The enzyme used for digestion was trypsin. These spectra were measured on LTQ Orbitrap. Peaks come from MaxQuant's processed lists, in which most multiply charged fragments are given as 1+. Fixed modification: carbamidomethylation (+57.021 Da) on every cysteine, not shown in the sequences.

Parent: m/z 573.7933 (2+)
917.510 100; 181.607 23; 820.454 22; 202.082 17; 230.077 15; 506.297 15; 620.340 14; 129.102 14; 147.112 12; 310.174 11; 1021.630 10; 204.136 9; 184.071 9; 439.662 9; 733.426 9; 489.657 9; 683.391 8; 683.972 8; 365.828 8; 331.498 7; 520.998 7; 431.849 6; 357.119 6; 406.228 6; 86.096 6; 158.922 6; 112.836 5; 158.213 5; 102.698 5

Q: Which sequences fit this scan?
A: {"NDPSLNPVYK": "firm, 99%"}

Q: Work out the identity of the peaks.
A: 917.510 y8; 820.454 y7; 202.082 a2; 230.077 b2; 506.297 y4; 620.340 y5; 129.102 y1-H2O; 147.112 y1; 310.174 y2; 733.426 y6; 86.096 imm L/I

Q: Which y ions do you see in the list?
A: y1, y2, y4, y5, y6, y7 and y8.